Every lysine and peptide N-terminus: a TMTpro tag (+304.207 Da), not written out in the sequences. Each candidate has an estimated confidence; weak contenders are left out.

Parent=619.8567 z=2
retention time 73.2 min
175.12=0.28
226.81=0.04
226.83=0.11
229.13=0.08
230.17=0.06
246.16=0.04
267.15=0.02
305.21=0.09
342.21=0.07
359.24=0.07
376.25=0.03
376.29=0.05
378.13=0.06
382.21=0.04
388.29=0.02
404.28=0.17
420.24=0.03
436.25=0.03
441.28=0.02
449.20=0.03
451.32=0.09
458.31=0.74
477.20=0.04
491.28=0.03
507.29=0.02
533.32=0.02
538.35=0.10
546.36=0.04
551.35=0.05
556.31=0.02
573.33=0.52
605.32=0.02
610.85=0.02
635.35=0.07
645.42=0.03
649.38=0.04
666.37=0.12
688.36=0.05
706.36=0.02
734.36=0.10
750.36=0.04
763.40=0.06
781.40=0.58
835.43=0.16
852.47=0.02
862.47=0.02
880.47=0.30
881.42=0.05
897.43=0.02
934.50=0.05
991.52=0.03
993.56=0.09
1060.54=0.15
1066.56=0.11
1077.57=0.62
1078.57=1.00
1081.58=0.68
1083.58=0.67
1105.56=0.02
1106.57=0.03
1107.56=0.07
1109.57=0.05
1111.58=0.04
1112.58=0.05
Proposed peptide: VFDDVLAR
Match confidence: likely, 65%
Also possible: VFDDVIAR (long shot, 35%)
Observed mass: 1237.699 Da
Peak identities for the leading candidate: 175.12 (y1 +R), 246.16 (y2 +A), 359.24 (y3 +L), 458.31 (y4 +V), 573.33 (y5 +D), 688.36 (y6 +D), 835.43 (y7 +F), 404.28 (b1 +V), 551.35 (b2 +F), 666.37 (b3 +D), 781.40 (b4 +D), 880.47 (b5 +V), 993.56 (b6 +L), 229.13 (y2-NH3), 342.21 (y3-NH3), 441.28 (y4-NH3), 556.31 (y5-NH3), 376.29 (a1), 852.47 (a5), 610.85 (precursor-H2O++), 378.13 (FDD internal), 477.20 (FDDV internal), 305.21 (whole tag)

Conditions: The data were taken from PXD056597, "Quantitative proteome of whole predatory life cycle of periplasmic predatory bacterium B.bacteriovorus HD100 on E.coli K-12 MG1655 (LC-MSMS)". The specimen is from Bdellovibrio bacteriovorus HD100. Sample details: strain: HD100 and K-12 MG1655; material: cell pellet; genotype: wild type; medium: Ca/HEPES buffer. Digest: trypsin. The mass spectrometer used for acquisition was Orbitrap Fusion Lumos.